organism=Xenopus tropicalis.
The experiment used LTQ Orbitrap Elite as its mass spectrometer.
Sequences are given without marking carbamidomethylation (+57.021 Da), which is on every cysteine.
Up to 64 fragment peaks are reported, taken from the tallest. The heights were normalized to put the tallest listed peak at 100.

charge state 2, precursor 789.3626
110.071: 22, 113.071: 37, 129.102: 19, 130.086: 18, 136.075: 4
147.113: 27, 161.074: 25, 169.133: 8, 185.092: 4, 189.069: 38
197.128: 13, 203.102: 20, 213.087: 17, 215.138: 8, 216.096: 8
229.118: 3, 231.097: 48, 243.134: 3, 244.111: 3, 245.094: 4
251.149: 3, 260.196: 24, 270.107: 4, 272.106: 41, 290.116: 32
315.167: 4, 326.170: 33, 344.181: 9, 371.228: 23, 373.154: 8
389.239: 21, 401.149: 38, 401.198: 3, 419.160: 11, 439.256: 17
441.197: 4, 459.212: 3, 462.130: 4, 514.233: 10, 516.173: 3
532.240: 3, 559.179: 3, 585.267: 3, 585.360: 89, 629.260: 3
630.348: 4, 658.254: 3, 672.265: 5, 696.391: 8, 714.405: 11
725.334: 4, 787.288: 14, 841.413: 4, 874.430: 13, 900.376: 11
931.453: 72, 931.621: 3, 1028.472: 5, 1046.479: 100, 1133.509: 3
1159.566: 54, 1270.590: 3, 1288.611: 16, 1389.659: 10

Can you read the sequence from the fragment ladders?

The precursor appears at m/z 789.3626 with charge 2+; its neutral mass is 1576.711 Da.

With water plus a proton (19.018) as the starting point, the y ladder from the C-terminus reads:
y1 147.113: +128.095 = K
y2 260.196: +113.083 = L/I
y3 389.239: +129.043 = E
y5 585.360: +196.121 = a gap consistent with P + V
y6 714.405: +129.045 = E
y7 874.430: +160.025 = C(+57.02)
y8 931.453: +57.023 = G
y9 1046.479: +115.026 = possibly D
y10 1159.566: +113.087 = L/I
y11 1288.611: +129.045 = E
y12 1389.659: +101.048 = T
What remains between the final y ion and the whole peptide (MH+)? 188.06 = a gap consistent with G + M

b ladder, read from the N-terminal end, beginning with a proton (1.007):
b2 189.069: +188.062 = a gap consistent with G + M, or S + T
b3 290.116: +101.047 = T
b4 419.160: +129.044 = E
b5 532.240: +113.080 = L/I

What the steps support is [188.062 Da]TEL[115.026 Da]GCE[196.121 Da]ELK; they leave the rest open. Read L as L or I.

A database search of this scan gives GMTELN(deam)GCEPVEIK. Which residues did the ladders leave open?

188.062 = GM (calculated 188.062)
115.026 = N(deam) (calculated 115.027)
196.121 = PV (calculated 196.121)
Total: 1576.711 Da calculated, 1576.711 Da from the precursor.

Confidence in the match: 99%
Peak identities: 1046.479 y9, 585.360 y5, 931.453 y8, 1159.566 y10, 231.097 int(TE), 272.106 b3-H2O, 189.069 b2, 401.149 b4-H2O, 326.170 int(EPV), 290.116 b3, 147.113 y1, 161.074 a2, 260.196 y2, 371.228 y3-H2O, 389.239 y3, 203.102 int(TE-CO), 129.102 y1-H2O, 130.086 y1-NH3, 439.256 int(PVEI), 213.087 int(TE-H2O), 1288.611 y11, 874.430 y7, 197.128 int(PV), 419.160 b4, 714.405 y6, 1389.659 y12, 514.233 b5-H2O, 344.181 int(TEL), 696.391 y6-H2O, 215.138 int(EL-CO), 169.133 int(PV-CO), 1028.472 y9-H2O, 462.130 int(N(deam)GCE), 243.134 int(EL), 229.118 int(LN(deam)), 459.212 int(TELN(deam)), 532.240 b5, 1270.590 y11-H2O, 629.260 b6-H2O